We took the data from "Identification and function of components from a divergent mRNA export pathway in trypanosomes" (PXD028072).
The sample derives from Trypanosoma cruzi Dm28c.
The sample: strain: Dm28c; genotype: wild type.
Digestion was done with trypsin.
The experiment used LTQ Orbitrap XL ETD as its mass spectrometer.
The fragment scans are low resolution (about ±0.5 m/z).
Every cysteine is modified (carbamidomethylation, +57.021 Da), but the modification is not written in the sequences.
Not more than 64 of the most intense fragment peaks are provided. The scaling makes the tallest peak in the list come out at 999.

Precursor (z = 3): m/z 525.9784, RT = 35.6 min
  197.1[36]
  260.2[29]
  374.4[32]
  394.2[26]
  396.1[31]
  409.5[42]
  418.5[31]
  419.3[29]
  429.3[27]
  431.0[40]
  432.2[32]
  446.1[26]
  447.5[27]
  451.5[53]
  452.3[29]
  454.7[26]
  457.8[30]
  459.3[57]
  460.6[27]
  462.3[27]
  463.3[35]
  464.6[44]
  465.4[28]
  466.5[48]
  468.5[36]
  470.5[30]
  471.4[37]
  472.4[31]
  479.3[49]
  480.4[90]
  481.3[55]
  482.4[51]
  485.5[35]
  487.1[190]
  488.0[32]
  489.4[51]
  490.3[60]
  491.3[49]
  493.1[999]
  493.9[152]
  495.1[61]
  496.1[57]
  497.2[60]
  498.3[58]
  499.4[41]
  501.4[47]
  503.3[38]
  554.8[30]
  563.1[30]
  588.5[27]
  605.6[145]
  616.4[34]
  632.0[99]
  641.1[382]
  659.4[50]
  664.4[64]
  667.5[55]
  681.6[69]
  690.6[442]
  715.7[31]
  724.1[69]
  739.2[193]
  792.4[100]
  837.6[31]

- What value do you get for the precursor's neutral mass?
  Neutral mass = 3 × (m/z − 1.00728) = 1574.913 Da.

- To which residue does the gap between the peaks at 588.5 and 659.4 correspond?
  The residue mass of alanine (A) is 71.0, which matches the gap of 70.9.

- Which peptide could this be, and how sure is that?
  VPVATVAAAHAALKEK [secure, 99%]

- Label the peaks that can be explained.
  y(5) (588.5), y(6) (659.4), y(12)(2+) (605.6), y(13)(2+) (641.1), y(14)(2+) (690.6), y(15)(2+) (739.2), y(15)(3+) (493.1), b(2) (197.1), y(13)-18(2+) (632.0), y(15)-18(3+) (487.1)

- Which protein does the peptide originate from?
  Pyruvate, phosphate dikinase (C3747_44g137, A0A2V2WXN9), residues 884 to 899 (other genes whose proteins hold it: 3).

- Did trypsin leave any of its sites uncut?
  1, C-terminal to K14.

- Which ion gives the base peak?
  The signal at m/z 493.1 corresponds to y(15)(3+), namely the last 15 residues (PVATVAAAHAALKEK), charge 3+.

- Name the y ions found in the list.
  y5, y6, y12, y13, y14 and y15.